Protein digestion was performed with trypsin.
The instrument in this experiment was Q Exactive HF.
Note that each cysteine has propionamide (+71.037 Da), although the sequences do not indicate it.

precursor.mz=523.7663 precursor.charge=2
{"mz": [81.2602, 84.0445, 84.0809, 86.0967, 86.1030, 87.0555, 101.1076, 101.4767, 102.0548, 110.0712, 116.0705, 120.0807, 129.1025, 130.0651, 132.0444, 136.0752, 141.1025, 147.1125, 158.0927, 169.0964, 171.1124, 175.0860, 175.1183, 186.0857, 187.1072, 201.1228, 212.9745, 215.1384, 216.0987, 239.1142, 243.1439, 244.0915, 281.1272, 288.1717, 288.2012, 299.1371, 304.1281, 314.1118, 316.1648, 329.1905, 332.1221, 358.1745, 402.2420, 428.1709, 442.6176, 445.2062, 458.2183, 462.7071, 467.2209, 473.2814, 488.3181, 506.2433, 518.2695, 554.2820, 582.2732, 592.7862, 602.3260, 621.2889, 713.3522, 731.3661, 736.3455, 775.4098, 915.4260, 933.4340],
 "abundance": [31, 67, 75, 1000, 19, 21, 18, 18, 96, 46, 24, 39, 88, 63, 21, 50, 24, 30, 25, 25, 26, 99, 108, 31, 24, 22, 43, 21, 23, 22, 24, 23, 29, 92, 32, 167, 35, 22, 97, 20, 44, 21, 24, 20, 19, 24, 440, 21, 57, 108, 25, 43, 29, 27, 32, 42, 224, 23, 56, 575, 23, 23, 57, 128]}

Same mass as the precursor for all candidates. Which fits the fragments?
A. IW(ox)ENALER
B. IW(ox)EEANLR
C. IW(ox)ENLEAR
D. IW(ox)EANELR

Select B (IW(ox)EEANLR). Ion matches (b and y): 7 for A, 10 for B, 7 for C and 8 for D.

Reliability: 90%
Ions assigned:
84.0445 → imm E-H2O
86.0967 → imm L/I
87.0555 → imm N
102.0548 → imm E
158.0927 → y1-NH3
175.1183 → y1
186.0857 → internal AN
288.1717 → a2
288.2012 → y2
304.1281 → internal W(ox)E-CO
314.1118 → internal W(ox)E-H2O
316.1648 → b2
332.1221 → internal W(ox)E
402.2420 → y3
445.2062 → b3
458.2183 → y7-H2O++
467.2209 → y7++
473.2814 → y4
602.3260 → y5
713.3522 → y6-H2O
731.3661 → y6
915.4260 → y7-H2O
933.4340 → y7